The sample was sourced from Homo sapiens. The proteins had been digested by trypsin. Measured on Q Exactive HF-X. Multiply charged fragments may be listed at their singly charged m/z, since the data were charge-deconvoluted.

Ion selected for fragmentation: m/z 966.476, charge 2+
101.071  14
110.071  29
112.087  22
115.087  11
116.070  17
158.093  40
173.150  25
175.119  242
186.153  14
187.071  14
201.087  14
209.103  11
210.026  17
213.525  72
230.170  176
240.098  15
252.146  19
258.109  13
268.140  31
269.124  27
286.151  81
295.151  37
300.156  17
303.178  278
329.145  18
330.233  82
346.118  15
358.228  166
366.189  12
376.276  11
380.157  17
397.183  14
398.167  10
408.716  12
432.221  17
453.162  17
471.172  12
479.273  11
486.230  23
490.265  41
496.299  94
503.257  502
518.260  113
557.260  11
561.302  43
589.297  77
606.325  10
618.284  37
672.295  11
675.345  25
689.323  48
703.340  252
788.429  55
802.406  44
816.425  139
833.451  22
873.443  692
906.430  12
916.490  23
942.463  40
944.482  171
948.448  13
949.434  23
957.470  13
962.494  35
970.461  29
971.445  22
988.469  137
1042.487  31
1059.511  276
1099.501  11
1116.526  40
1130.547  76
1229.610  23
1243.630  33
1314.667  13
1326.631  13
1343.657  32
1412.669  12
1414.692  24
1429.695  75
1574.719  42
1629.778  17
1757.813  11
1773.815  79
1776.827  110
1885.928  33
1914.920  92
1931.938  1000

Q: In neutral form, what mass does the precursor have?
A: Using (m/z − 1.00728) × 2, the mass is 1930.937 Da.

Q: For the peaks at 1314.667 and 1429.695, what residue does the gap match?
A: The residue matching the gap of 115.028 is aspartate (D), residue mass 115.027.

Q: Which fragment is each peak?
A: y1 +R at 175.119, y2 +Q at 303.178, y3 +E at 432.221, y4 +A at 503.257, y5 +D at 618.284, y6 +A at 689.323, y7 +I at 802.406, y8 +A at 873.443, y9 +N(deam) at 988.469, y10 +Q at 1116.526, y11 +L at 1229.610, y12 +N at 1343.657, y13 +A at 1414.692, y14 +C(cam) at 1574.719, b1 +(tmt)-Q at 358.228, b2 +C(cam) at 518.260, b3 +A at 589.297, b4 +N at 703.340, b5 +L at 816.425, b6 +Q at 944.482, b7 +N(deam) at 1059.511, b8 +A at 1130.547, b9 +I at 1243.630, b10 +A at 1314.667, b11 +D at 1429.695, b13 +AE at 1629.778, y1-17 at 158.093, y2-17 at 286.151, y4-17 at 486.230, y6-17 at 672.295, y9-18 at 970.461, y9-17 at 971.445, y10-17 at 1099.501, y12-17 at 1326.631, b7-17 at 1042.487, b11-17 at 1412.669, a1 at 330.233, a2 at 490.265, a3 at 561.302, a4 at 675.345, a5 at 788.429, a6 at 916.490, parent-18^2 at 957.470, parent at 1931.938, N(deam)A internal at 187.071, AE internal at 201.087, EQ-18 internal at 240.098, EQ internal at 258.109, N(deam)AI internal at 300.156, AEQ internal at 329.145, C(cam)AN internal at 346.118, imm Q at 101.071, imm R-17 at 112.087, intact tag at 230.170

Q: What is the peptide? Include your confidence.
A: (tmt)-QC(cam)ANLQN(deam)AIADAEQR (confident)

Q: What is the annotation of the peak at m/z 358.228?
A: The ion b1 accounts for m/z 358.228: the first residue (Q), charge 1+.

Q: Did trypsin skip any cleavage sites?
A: None present.

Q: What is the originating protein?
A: Keratin, type II cytoskeletal 5 (KRT5, P13647), residues 406 to 420.